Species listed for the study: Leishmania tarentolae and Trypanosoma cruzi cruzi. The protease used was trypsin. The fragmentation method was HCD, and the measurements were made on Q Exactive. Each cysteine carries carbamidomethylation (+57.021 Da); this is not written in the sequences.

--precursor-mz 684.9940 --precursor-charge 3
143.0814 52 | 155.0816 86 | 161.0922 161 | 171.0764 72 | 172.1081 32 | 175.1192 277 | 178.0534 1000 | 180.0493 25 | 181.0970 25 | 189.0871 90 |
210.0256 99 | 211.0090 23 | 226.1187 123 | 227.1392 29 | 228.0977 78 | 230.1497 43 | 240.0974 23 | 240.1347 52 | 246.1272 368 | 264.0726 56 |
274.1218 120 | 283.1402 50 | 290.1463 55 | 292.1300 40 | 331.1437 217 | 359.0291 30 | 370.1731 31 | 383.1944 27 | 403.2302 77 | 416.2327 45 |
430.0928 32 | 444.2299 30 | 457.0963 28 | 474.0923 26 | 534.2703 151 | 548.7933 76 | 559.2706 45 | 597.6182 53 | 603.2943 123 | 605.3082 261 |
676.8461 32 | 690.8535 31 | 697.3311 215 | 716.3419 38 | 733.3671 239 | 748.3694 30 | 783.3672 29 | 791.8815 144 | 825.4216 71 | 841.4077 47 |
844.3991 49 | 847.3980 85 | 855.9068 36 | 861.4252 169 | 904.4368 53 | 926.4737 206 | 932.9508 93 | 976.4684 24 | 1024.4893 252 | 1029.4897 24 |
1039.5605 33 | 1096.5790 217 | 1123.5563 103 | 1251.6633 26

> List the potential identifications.
TSGPQSDEKVYQQAMLDR
Reliability: high
Next best: none close

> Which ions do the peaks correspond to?
- 175.1192: y1
- 290.1463: y2
- 403.2302: y3
- 534.2703: y4
- 605.3082: y5
- 733.3671: y6
- 861.4252: y7
- 1024.4893: y8
- 1123.5563: y9
- 1251.6633: y10
- 690.8535: y11++
- 748.3694: y12++
- 791.8815: y13++
- 855.9068: y14++
- 904.4368: y15++
- 603.2943: y15+++
- 932.9508: y16++
- 976.4684: y17++
- 189.0871: b2
- 1029.4897: b10
- 716.3419: y6-NH3
- 844.3991: y7-NH3
- 783.3672: y13-NH3++
- 847.3980: y14-NH3++
- 171.0764: b2-H2O
- 228.0977: b3-H2O
- 161.0922: a2
- 155.0816: internal-GP
- 226.1187: internal-PQ
- 283.1402: internal-GPQ
- 292.1300: internal-YQ
- 331.1437: internal-QAM
- 370.1731: internal-SGPQ
- 444.2299: internal-QAML